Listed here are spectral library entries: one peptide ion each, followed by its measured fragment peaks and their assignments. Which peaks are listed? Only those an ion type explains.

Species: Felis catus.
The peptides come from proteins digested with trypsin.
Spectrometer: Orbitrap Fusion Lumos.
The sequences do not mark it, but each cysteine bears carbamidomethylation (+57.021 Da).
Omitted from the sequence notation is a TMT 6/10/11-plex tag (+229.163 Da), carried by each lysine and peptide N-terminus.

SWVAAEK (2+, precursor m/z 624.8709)
230.169	100 tag ion
376.275	40 y1
317.201	37 b1
647.390	29 y4
503.282	23 b2
602.349	19 b3
289.206	18 a1
576.349	17 y3
746.458	17 y5
615.866	14 prec-H2O++
932.537	13 y6
Probability: 0.98

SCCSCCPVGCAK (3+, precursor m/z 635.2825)
664.364	100 y4
860.485	39 y6
1044.356	35 b6
447.313	33 y2
724.296	30 b4
884.325	30 b5
1016.360	28 a6
607.343	26 y3
133.043	25 imm C(cam)
169.133	25 internal PV-CO
376.276	23 y1
230.170	21 tag ion
856.330	19 a5
637.263	18 b3
763.432	16 y5
477.232	12 b2
696.300	8 a4
706.283	8 b4-H2O
609.268	6 a3
430.747	6 y6++
197.128	6 internal PV
317.202	4 b1
357.159	4 internal CPV
1020.510	4 y7
866.313	4 b5-H2O
304.176	3 y3++
1240.479	3 b8
218.059	3 internal GC
254.150	3 internal PVG
449.238	2 a2
414.181	2 internal CPVG
510.762	2 y7++
Probability: 0.99